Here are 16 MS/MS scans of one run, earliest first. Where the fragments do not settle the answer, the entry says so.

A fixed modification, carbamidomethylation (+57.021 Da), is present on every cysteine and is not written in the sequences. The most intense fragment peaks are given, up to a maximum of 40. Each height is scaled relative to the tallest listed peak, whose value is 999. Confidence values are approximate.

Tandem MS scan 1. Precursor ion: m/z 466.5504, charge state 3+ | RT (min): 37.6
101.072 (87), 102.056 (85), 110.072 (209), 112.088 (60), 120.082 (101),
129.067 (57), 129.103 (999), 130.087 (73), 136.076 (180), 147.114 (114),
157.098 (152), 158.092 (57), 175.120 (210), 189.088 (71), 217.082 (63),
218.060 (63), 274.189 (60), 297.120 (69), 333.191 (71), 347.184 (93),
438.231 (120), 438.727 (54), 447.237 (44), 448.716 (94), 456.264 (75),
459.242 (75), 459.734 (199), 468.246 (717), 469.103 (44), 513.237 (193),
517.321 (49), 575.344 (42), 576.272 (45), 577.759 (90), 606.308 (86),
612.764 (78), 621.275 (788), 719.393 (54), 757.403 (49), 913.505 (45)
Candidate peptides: {"GVSEEANLNETGR + a sodium ion in place of a proton (+21.982 Da) (site open)": 0.90}
Source protein: ATP synthase subunit alpha (ATP1, A0A1D8PDC4)
Fragment matches:
mz,ion
102.056,E immonium
112.088,R-NH3 immonium
129.103,a2
157.098,b2
158.092,y1-NH3
175.120,y1
189.088,int. SE-CO
217.082,int. SE
333.191,y3
513.237,y9²⁺
576.272,y5
577.759,y10²⁺
612.764,y11-NH3²⁺
621.275,y11²⁺

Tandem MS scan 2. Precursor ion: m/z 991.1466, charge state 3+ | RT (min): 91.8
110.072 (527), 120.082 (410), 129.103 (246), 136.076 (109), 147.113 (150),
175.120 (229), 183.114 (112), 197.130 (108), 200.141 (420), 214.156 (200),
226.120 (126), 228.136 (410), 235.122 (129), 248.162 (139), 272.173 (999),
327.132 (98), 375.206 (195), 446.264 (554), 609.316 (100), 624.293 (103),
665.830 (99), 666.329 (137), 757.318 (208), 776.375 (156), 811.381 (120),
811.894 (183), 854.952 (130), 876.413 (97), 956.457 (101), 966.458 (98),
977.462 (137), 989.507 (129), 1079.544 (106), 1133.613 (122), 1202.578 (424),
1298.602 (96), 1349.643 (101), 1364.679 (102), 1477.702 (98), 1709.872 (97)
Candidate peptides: {"NLFPHHGYIHNYGAFPQTWEDPTTK selected as M+1": 0.98}
Chemical formula: C139H188N36O38
Bonds covered: 14 of 24
Source protein: inorganic diphosphatase (CAALFM_C109440WA, Q5APF8)
Order taken from the database: N1-L2, P4-H5, H6-Y8, H10-N11, G13-A14, P16-Q17, W19-D21, P22-T23
Fragment matches:
mz,ion
110.072,H immonium
120.082,F immonium
129.103,y1-H2O
136.076,Y immonium
147.113,y1
200.141,a2
226.120,int. PQ
228.136,b2
235.122,int. PH
248.162,y2
375.206,b3
446.264,y4
609.316,b5
665.830,b11²⁺
666.329,b11²⁺+i
757.318,int. PQTWED
811.381,b14²⁺
876.413,y7
966.458,b8
977.462,y8
1079.544,b9
1202.578,y10
1298.602,y22²⁺
1349.643,y11
1477.702,y13

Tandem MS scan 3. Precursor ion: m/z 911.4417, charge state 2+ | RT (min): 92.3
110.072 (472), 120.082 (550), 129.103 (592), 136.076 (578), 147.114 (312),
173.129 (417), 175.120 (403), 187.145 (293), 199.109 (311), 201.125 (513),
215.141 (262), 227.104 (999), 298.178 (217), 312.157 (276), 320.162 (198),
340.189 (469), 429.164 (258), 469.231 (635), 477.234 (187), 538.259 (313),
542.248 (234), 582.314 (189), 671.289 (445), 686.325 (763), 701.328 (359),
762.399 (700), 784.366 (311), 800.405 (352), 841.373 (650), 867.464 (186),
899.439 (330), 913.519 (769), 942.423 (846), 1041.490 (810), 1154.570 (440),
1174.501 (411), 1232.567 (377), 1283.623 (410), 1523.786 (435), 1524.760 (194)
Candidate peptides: {"TLTFAICDGGVPNNEGR selected as M+1": 0.85}
Chemical formula: C76H121N23O27S
Bonds covered: 5 of 16
Source protein: Alanine--tRNA ligase (ALA1, Q5A8K2)
Order taken from the database: T1-L2, T3-I6, C7-D8, G9-V11, P12-G16
Fragment matches:
mz,ion
120.082,F immonium
175.120,y1
187.145,a2
215.141,b2
298.178,b3-H2O
320.162,int. TFA
686.325,y6
899.439,y9
1174.501,y11

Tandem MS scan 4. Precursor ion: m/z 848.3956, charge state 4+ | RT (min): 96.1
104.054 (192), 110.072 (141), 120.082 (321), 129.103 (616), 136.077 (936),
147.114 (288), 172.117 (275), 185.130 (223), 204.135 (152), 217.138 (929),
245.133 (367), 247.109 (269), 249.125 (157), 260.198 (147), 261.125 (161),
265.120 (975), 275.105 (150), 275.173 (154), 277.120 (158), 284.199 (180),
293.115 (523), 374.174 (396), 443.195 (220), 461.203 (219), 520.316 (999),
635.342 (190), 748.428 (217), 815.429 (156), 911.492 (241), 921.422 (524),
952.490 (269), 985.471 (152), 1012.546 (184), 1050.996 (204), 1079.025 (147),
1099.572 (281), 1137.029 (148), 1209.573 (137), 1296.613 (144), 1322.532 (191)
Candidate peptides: {"MLEFYTGLYGNPHSSTHAYGWETDKEVEK selected as M+1": 0.55}
Fragment matches:
mz,ion
104.054,M immonium
110.072,H immonium
120.082,F immonium
129.103,y1-H2O
136.077,Y immonium
147.114,y1
217.138,a2
245.133,b2
374.174,b3
1050.996,y18²⁺

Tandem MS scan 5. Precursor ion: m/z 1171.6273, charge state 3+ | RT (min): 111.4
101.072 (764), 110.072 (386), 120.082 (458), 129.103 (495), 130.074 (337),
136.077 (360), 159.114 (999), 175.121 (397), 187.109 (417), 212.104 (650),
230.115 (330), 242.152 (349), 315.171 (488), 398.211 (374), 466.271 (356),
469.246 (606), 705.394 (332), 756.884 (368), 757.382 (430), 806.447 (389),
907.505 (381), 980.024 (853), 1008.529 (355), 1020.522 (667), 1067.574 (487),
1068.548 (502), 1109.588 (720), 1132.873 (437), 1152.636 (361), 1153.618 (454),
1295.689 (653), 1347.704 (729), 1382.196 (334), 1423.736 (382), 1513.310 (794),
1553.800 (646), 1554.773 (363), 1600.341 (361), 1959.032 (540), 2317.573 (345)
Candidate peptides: {"SVQTAPQVLYSHIEPPLDIQSVTTTTNTTNKK selected as M+1": 0.90}
Chemical formula: C153H251N41O53
Bonds covered: 10 of 31
Source protein: Arp2/3 complex 34 kDa subunit (ARC35, Q5AA47)
Order taken from the database: S1-V2, T4-A5, P6-E14, P15-I19, S21-V22, N27-K32
Fragment matches:
mz,ion
101.072,Q immonium
110.072,H immonium
129.103,y1-H2O
136.077,Y immonium
159.114,a2
187.109,b2
212.104,int. QT-H2O
230.115,int. QT
242.152,int. IQ
315.171,b3
398.211,b4-H2O
469.246,b5-H2O
705.394,y6
806.447,y7
907.505,b9-NH3
980.024,y18²⁺
1008.529,y9
1109.588,y10
1295.689,y12
1423.736,y13
1513.310,y27²⁺
1553.800,b14
1959.032,y18

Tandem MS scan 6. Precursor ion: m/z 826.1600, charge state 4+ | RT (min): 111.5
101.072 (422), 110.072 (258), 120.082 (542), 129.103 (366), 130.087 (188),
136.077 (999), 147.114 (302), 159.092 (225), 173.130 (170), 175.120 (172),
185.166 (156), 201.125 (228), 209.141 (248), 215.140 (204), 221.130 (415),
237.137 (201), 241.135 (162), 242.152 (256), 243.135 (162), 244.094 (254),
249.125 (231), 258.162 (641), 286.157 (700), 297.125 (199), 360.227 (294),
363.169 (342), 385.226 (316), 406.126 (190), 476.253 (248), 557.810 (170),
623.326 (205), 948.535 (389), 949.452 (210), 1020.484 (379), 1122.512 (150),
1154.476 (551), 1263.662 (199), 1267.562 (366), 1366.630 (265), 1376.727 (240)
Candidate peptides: {"VTLQLAHGQPSMIQLEQDYQANDCSINVK selected as M+1": 0.85}
Chemical formula: C140H226N40O48S2
Bonds covered: 7 of 28
Source protein: Translocase of outer membrane 40 kDa subunit (TOM40, Q5AH14)
Order taken from the database: V1-T2, L3-Q9, P10-M12, I13-Q20, N22-I26, N27-V28
Fragment matches:
mz,ion
101.072,Q immonium
110.072,H immonium
129.103,y1-H2O
130.087,y1-NH3
136.077,Y immonium
147.114,y1
173.130,a2
201.125,b2
360.227,y3
363.169,int. YQA
557.810,b11-H2O²⁺
623.326,b12-H2O²⁺
948.535,b9
949.452,y8
1020.484,y9
1263.662,b12

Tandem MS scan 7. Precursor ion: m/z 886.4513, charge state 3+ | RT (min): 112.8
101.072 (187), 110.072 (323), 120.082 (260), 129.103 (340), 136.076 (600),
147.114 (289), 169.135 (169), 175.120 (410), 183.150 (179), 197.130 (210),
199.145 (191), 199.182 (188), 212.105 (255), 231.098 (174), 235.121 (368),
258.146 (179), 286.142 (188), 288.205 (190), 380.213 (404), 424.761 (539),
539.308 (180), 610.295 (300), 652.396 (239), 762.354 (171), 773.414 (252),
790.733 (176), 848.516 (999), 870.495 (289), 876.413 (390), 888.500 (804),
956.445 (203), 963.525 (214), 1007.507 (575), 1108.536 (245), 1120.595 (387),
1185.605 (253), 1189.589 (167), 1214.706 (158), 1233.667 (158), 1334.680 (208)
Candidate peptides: {"DGLPPIVTHNMVDDSTDPVLNHIR selected as M+2": 0.90}
Chemical formula: C114H183N33O38S
Bonds covered: 6 of 23
Source protein: Glycogen [starch] synthase (GSY1, Q5A850)
Order taken from the database: D1-L3, P4-D17, P18-V19, N21-H22
Fragment matches:
mz,ion
110.072,H immonium
175.120,y1
258.146,a3
286.142,b3
288.205,y2
424.761,y7²⁺
539.308,y4
652.396,y5
848.516,y7
1185.605,y21²⁺

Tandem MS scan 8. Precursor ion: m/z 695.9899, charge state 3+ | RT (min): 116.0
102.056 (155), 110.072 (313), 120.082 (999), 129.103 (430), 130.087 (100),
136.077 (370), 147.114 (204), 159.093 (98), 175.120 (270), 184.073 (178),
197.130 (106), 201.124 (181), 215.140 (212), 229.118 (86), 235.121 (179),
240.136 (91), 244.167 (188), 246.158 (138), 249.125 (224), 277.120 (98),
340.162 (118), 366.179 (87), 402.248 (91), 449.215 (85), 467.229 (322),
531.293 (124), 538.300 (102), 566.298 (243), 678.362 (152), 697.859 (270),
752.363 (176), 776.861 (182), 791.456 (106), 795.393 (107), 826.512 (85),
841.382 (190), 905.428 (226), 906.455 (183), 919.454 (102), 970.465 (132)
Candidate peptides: {"FEKEFENAYDLFEVQR, carrying a sodium ion in place of a proton (+21.982 Da) at an undetermined site": 0.90}
Source protein: Cytochrome c oxidase subunit 6, mitochondrial (COX6, A0A1D8PH08)
Fragment matches:
mz,ion
102.056,E immonium
120.082,F immonium
136.077,Y immonium
175.120,y1
201.124,int. DL-CO
229.118,int. DL
249.125,a2
277.120,b2
402.248,y3
531.293,y4
678.362,y5
776.861,y12²⁺
841.382,y13²⁺
905.428,y14²⁺

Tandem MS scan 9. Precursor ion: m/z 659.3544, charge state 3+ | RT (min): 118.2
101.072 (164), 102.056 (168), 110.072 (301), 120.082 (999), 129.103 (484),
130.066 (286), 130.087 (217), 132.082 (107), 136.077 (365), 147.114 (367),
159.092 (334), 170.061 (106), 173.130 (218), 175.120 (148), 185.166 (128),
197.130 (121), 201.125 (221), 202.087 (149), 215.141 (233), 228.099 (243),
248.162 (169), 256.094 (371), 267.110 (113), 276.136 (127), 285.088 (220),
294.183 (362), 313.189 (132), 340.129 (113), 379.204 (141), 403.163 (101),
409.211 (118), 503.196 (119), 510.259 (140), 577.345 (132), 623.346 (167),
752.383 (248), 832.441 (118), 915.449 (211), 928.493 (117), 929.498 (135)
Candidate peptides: {"WDPSKEISLQNVVVMTK selected as M+2": 0.75}
Fragment matches:
mz,ion
101.072,Q immonium
102.056,E immonium
129.103,y1-H2O
130.087,y1-NH3
147.114,y1
159.092,W immonium
248.162,y2
379.204,y3
577.345,y5

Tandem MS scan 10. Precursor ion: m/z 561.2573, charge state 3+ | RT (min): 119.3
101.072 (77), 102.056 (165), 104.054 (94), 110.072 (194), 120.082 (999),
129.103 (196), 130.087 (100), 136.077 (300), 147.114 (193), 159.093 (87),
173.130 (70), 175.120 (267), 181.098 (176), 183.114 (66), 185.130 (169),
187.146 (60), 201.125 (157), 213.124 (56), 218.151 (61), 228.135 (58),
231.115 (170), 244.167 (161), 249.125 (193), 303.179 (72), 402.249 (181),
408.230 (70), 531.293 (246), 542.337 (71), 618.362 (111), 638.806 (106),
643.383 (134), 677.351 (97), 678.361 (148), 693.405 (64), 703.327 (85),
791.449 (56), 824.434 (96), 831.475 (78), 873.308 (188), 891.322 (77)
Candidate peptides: {"EFENAYDLFEVQR plus a sodium ion in place of a proton (+21.982 Da), site not determined": 0.90}
Source protein: Cytochrome c oxidase subunit 6, mitochondrial (COX6, A0A1D8PH08)
Fragment matches:
mz,ion
101.072,Q immonium
102.056,a1
120.082,F immonium
136.077,Y immonium
175.120,y1
228.135,int. VQ
249.125,a2
303.179,y2
402.249,y3
531.293,y4
638.806,y10²⁺
678.361,y5
703.327,y11²⁺
791.449,y6
873.308,b7-H2O
891.322,b7

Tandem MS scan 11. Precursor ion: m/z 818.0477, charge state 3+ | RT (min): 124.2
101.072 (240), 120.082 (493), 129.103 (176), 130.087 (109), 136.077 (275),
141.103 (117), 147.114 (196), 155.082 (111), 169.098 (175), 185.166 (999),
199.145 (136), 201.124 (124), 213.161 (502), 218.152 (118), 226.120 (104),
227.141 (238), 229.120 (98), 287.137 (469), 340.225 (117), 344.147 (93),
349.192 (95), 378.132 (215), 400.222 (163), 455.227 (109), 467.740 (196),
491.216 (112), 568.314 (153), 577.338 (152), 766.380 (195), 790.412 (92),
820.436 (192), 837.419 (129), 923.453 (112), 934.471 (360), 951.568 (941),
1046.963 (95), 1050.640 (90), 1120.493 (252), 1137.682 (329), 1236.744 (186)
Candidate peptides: {"VLFDDLVEYEDGTPATTSQMAK with a sodium ion in place of a proton (+21.982 Da) (unlocalised)": 0.40}
Fragment matches:
mz,ion
101.072,Q immonium
120.082,F immonium
129.103,y1-H2O
130.087,y1-NH3
136.077,Y immonium
141.103,int. PA-CO
147.114,y1
169.098,int. PA
185.166,a2
201.124,y2-NH3
213.161,b2
218.152,y2
229.120,int. DL
344.147,int. DDL
349.192,y3
378.132,int. FDD
467.740,y9²⁺
491.216,int. LFDD
766.380,y7
837.419,y8
934.471,y9
1046.963,y19²⁺
1120.493,y20²⁺

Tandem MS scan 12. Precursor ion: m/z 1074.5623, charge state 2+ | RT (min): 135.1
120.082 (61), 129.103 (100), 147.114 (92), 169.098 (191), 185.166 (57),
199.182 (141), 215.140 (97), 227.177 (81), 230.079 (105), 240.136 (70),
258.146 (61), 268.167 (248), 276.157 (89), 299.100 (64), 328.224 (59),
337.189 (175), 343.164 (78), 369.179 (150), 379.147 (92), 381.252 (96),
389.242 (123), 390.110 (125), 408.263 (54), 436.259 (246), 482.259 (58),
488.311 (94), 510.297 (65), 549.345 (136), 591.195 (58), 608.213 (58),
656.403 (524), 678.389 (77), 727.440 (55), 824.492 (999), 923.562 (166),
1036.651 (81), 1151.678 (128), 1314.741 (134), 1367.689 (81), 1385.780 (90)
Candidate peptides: {"ILNN[+0.9840]CFAYDLVPAPAVIEK": 0.50, "ILN[+0.9840]NCFAYDLVPAPAVIEK": 0.45}
Positional isomers that this scan does not fully resolve.
Source protein: Cytochrome c oxidase subunit 6, mitochondrial (COX6, A0A1D8PH08)
Fragment matches, assuming the first:
mz,ion
120.082,F immonium
129.103,y1-H2O
147.114,y1
169.098,int. PA
199.182,a2
227.177,b2
230.079,int. NN[+0.9840]
240.136,int. APA
258.146,y2-H2O
268.167,int. VPA
276.157,y2
337.189,int. PAPA
343.164,int. LNN[+0.9840]
379.147,int. CFA
381.252,int. LVPA
389.242,y3
390.110,int. NN[+0.9840]C
436.259,int. PAPAV
488.311,y4
510.297,int. PAVIE
549.345,int. PAPAVI
656.403,y6
727.440,y7
824.492,y8
923.562,y9
1036.651,y10
1151.678,y11
1314.741,y12
1385.780,y13

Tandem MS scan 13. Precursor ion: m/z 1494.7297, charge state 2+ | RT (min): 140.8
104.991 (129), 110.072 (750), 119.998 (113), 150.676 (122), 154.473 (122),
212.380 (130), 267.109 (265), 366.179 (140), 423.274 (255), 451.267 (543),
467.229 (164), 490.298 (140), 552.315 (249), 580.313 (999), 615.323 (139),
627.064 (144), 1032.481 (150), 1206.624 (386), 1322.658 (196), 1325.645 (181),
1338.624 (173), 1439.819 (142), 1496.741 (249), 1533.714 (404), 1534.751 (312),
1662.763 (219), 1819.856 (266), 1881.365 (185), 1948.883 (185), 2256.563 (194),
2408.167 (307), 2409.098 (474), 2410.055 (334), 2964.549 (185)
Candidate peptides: no reliable match

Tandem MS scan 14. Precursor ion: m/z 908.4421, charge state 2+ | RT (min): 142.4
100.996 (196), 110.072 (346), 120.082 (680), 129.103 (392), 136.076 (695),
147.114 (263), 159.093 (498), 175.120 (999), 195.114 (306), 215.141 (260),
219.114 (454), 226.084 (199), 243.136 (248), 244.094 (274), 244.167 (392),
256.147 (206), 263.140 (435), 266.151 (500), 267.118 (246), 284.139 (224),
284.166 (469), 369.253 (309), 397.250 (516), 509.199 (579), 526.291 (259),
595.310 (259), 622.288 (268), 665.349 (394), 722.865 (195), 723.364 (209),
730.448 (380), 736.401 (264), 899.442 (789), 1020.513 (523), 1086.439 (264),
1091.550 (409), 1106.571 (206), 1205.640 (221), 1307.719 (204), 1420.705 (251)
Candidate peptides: {"ELEDFAFPDTEVILR with a sodium ion in place of a proton (+21.982 Da) (unlocalised)": 0.30}
Fragment matches:
mz,ion
120.082,F immonium
175.120,y1
215.141,a2
243.136,b2
509.199,b4
730.448,y6
899.442,precursor-H2O²⁺
1086.439,b9
1307.719,y11

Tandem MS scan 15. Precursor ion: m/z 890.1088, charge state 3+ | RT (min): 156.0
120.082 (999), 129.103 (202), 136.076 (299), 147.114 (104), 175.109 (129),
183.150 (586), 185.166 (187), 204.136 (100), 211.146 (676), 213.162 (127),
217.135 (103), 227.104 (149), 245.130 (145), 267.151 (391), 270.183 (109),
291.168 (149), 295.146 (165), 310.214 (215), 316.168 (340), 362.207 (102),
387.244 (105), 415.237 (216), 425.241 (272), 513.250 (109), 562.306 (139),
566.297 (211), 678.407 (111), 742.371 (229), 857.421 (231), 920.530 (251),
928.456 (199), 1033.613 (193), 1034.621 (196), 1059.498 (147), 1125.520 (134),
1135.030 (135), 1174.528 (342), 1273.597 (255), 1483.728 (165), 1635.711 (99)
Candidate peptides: {"KGPAPLNLEIPEYDFTDDETLLVG + a sodium ion in place of a proton (+21.982 Da) (site open)": 0.40}
Fragment matches:
mz,ion
120.082,F immonium
136.076,Y immonium
175.109,y2
217.135,b5-H2O²⁺
270.183,y3-H2O
387.244,b8-H2O²⁺
920.530,b9
1033.613,b10
1034.621,b10+i
1125.520,b20-H2O²⁺
1635.711,y14

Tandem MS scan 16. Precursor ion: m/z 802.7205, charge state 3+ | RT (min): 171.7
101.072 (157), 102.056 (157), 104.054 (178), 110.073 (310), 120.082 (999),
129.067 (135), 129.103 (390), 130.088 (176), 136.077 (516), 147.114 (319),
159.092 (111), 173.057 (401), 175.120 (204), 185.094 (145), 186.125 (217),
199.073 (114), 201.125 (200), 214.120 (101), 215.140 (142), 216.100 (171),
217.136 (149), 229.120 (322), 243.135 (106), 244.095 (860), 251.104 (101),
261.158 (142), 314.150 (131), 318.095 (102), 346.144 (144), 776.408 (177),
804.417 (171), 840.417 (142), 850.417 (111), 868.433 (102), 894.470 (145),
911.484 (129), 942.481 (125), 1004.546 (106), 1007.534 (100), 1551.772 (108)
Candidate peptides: {"DGAMFPSFPFYHLIETEGFAK selected as M+2": 0.90}
Chemical formula: C115H158N24O31S
Bonds covered: 6 of 20
Source protein: Mannan polymerase complex subunit MNN9 (MNN9, P53697)
Order taken from the database: D1-G2, M4-F8, P9-H12, I14-A20
Fragment matches:
mz,ion
101.072,int. GA-CO
102.056,E immonium
104.054,M immonium
110.073,H immonium
120.082,F immonium
129.067,int. GA
129.103,y1-H2O
130.088,y1-NH3
136.077,Y immonium
147.114,y1
173.057,b2
185.094,int. PS
201.125,y2-NH3
215.140,int. IE-CO
216.100,a3
243.135,int. IE
244.095,b3
776.408,y13²⁺
894.470,y8
1007.534,y9
1551.772,y13

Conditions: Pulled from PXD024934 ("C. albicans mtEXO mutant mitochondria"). Sampled organism(s): Candida albicans. Conditions of this sample: material: isolated mitochondria; extract: FASP trypsin digest. The digestion used trypsin. MS instrument: LTQ Orbitrap Elite | fragmentation: HCD.